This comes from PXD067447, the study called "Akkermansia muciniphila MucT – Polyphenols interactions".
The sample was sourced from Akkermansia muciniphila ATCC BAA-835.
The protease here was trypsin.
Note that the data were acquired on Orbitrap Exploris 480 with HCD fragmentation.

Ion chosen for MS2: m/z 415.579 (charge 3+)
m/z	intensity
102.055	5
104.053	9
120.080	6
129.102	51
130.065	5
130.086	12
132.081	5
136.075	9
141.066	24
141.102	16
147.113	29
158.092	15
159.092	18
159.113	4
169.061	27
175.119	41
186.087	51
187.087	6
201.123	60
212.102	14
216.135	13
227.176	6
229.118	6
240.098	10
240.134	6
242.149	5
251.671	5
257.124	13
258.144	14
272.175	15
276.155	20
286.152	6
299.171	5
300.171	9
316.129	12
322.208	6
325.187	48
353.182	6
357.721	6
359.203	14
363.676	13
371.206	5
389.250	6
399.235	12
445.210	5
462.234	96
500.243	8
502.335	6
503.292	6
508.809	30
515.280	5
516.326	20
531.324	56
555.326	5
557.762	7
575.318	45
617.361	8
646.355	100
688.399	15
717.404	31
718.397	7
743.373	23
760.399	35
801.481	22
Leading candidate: DLSKLADLNKK - 99%
Modifications: none; Chemical formula: C54H97N15O18; Calculated monoisotopic mass: 1243.7136 Da; Matched intensity: 21%; Cleavages seen: 7 of 10; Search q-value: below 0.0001; Protein match: Redoxin domain protein (Amuc_2173, B2UPV2); Residues: 267-277; Order not shown by the fragments: D1-L2, S3-K4, N9-K10
Labelled peaks: y1-H2O = 129.10 | y1-NH3 = 130.09 | y1 = 147.11 | a2 = 201.12 | b2 = 229.12 | y4 2+ = 251.67 | y3 = 389.25 | y4 = 502.34 | y9 2+ = 508.81 | y5 = 617.36 | y6 = 688.40 | y7 = 801.48
Apparently also in the isolation window: ANALWEK [z=2] - b2 = 186.09 | b3 = 257.12 | y2 = 276.16 | y3 = 462.23 | y4 = 575.32 | y5 = 646.36 | y6 = 760.40